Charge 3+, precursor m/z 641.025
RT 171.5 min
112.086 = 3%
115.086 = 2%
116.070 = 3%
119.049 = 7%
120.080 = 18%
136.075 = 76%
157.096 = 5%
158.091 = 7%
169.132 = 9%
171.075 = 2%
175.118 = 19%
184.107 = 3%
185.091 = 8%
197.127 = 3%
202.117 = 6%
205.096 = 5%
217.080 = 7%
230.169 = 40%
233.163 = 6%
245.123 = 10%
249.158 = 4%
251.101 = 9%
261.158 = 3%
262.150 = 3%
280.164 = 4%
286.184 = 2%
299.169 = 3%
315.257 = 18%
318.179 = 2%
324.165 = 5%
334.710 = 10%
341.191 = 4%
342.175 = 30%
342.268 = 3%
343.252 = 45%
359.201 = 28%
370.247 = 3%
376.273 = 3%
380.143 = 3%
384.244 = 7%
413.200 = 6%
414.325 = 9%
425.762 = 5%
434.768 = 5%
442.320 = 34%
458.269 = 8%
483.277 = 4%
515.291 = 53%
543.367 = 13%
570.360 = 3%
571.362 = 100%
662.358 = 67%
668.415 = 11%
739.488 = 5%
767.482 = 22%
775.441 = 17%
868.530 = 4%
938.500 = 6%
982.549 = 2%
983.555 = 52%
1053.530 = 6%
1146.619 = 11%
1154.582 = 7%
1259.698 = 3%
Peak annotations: 175.118 is y_1, 262.150 is y_2, 359.201 is y_3, 458.269 is y_4, 515.291 is y_5, 662.358 is y_6, 775.441 is y_7, 938.500 is y_8, 1053.530 is y_9, 1154.582 is y_10, 343.252 is b_1, 442.320 is b_2, 571.362 is b_3, 668.415 is b_4, 767.482 is b_5, 868.530 is b_6, 983.555 is b_7, 1146.619 is b_8, 1259.698 is b_9, 158.091 is y_1-17, 245.123 is y_2-17, 341.191 is y_3-18, 342.175 is y_3-17, 315.257 is a_1, 414.325 is a_2, 543.367 is a_3, 739.488 is a_5, 157.096 is internal-GV, 169.132 is internal-PV-28, 185.091 is internal-PS, 197.127 is internal-PV, 205.096 is internal-FG, 217.080 is internal-TD, 233.163 is internal-LF-28, 261.158 is internal-LF, 318.179 is internal-LFG, 380.143 is internal-TDY, 413.200 is internal-PVTD, 112.086 is imm R-17, 120.080 is imm F, 136.075 is imm Y, 230.169 is tag ion
Top hit: [TMT6plex]-LVEPVTDYLFGVPSR
Assignment confidence: 0.99
Competing matches: none close
Mods: a TMT 6/10/11-plex tag on the N-terminus; Formula: C87[13C]4H142N19[15N]O25; Share of listed intensity explained: 89%; Cleavages seen: 14 of 14

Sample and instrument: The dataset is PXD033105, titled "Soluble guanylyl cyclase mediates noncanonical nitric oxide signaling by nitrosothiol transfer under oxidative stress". The study covers Mus musculus and Rattus norvegicus. Protease: trypsin. The measurements were made on Q Exactive HF.